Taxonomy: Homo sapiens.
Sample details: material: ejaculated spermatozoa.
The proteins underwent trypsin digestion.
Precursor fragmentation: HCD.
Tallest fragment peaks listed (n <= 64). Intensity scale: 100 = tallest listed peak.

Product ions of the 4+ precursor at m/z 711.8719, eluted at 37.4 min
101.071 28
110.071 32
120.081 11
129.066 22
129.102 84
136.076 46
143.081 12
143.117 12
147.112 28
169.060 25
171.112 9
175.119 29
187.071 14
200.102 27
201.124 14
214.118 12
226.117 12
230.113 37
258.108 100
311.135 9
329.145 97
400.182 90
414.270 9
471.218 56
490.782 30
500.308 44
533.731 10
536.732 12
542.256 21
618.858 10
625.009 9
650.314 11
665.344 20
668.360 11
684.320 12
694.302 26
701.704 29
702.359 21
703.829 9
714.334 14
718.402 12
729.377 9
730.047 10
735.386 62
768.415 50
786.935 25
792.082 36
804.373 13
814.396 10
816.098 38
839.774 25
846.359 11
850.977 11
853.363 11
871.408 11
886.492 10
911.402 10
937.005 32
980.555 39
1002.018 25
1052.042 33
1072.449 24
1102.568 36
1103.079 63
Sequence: [Acetyl]-SGAAAAAVTTETAQHAQGAKPQVQPQKR, probability 99%
PTMs: acetylation on the N-terminus | Formula: C119H198N40O41 | Error: -1.9 ppm | Protein match: Ferrochelatase, mitochondrial (FECH, P22830) | Residues: 38-65 | Taxon: Homo sapiens | Precursor neutral mass: 2843.458 Da
Assigned peaks:
101.071 28 immonium Q
110.071 32 immonium H
120.081 11 unknown
129.066 22 internal GA
129.102 84 unknown
136.076 46 unknown
143.081 12 internal AA
143.117 12 internal AV-28
147.112 28 unknown
169.060 25 b2-18
171.112 9 internal AV
175.119 29 y1
187.071 14 b2
200.102 27 internal AQ
201.124 14 internal VT
214.118 12 internal AAA
226.117 12 internal PQ
230.113 37 a3
258.108 100 b3
311.135 9 b4-18
329.145 97 b4
400.182 90 b5
414.270 9 unknown
471.218 56 b6
490.782 30 y8^2+
500.308 44 unknown
533.731 10 unknown
536.732 12 unknown
542.256 21 b7
618.858 10 y11^2+
625.009 9 y17^3+
650.314 11 unknown
665.344 20 unknown
668.360 11 unknown
684.320 12 unknown
694.302 26 unknown
701.704 29 y19^3+
702.359 21 unknown
703.829 9 unknown
714.334 14 unknown
718.402 12 y13^2+
729.377 9 unknown
730.047 10 unknown
735.386 62 y20^3+
768.415 50 y21^3+
786.935 25 y14^2+
792.082 36 y22^3+
804.373 13 unknown
814.396 10 unknown
816.098 38 unknown
839.774 25 unknown
846.359 11 unknown
850.977 11 y15^2+
853.363 11 unknown
871.408 11 unknown
886.492 10 y16^2+
911.402 10 unknown
937.005 32 y17^2+
980.555 39 y8
1002.018 25 unknown
1052.042 33 y19^2+
1072.449 24 unknown
1102.568 36 y20^2+
1103.079 63 y20^2+ M+1